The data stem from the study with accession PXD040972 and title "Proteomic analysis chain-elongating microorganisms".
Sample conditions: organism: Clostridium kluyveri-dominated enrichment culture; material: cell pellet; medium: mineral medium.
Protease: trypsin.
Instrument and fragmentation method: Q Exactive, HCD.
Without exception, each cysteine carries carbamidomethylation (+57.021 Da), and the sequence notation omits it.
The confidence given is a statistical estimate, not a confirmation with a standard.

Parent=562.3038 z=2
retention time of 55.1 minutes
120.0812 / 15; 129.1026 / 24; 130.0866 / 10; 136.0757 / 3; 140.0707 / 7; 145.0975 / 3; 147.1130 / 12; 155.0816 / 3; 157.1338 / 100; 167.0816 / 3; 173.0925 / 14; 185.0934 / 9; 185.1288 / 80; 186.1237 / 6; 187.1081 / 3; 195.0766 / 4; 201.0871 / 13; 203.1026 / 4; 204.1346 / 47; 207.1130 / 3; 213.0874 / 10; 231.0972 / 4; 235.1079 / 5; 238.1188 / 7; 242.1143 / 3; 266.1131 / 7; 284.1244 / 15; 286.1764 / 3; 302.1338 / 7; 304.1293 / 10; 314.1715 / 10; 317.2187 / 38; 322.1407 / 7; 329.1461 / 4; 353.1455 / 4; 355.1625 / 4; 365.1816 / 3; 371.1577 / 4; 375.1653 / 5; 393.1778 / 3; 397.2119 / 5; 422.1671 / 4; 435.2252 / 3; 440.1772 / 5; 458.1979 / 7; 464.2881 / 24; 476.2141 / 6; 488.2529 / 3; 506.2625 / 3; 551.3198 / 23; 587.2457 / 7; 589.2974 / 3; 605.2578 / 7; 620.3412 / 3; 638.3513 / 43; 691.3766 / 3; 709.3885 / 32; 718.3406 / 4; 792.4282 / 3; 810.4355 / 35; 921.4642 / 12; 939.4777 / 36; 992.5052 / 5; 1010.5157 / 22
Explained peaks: 147.11 [y1], 204.13 [y2], 317.22 [y3], 464.29 [y4], 551.32 [y5], 638.35 [y6], 709.39 [y7], 810.44 [y8], 939.48 [y9], 1010.52 [y10], 185.13 [b2], 314.17 [b3], 129.10 [y1-H2O], 130.09 [y1-NH3], 186.12 [y2-H2O], 187.11 [y2-NH3], 620.34 [y6-H2O], 691.38 [y7-H2O], 792.43 [y8-H2O], 921.46 [y9-H2O], 992.51 [y10-H2O], 397.21 [b4-H2O], 157.13 [a2], 286.18 [a3], 145.10 [int(TA-CO)], 155.08 [int(TA-H2O)], 173.09 [int(TA)], 201.09 [int(AE)], 203.10 [int(ET-CO)], 207.11 [int(SF-CO)], 213.09 [int(ET-H2O)], 231.10 [int(ET)], 235.11 [int(SF)], 284.12 [int(AET-H2O)], 302.13 [int(AET)], 304.13 [int(SSF-H2O)], 322.14 [int(SSF)], 393.18 [int(ASSF)], 435.23 [int(SSFL)], 120.08 [Imm-F]
Putative peptide: LAETASSFLGK 99%
Elemental formula: C50H82N12O17; Explained intensity: 86%; Observed mass: 1122.593 Da